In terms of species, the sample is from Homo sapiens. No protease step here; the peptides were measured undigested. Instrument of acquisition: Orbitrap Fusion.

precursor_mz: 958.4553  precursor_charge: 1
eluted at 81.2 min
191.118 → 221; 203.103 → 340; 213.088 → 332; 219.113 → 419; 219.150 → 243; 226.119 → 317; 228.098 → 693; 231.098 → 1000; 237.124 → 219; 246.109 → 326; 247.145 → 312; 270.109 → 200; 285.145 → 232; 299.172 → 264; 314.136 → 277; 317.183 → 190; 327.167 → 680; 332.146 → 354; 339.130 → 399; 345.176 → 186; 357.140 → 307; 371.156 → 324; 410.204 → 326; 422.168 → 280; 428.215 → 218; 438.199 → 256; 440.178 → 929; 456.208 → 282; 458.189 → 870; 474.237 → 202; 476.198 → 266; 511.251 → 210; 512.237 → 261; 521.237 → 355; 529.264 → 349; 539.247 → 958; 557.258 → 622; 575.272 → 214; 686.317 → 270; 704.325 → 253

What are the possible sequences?
TETGSVFAF
P(correct): 99%

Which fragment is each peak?
203.103 a_2
219.113 y_2-H2O
228.098 TGS-H2O internal
231.098 b_2
237.124 y_2
246.109 TGS internal
332.146 b_3
345.176 TGSV internal
371.156 b_4-H2O
458.189 b_5-H2O
476.198 b_5
557.258 b_6-H2O
575.272 b_6
704.325 b_7-H2O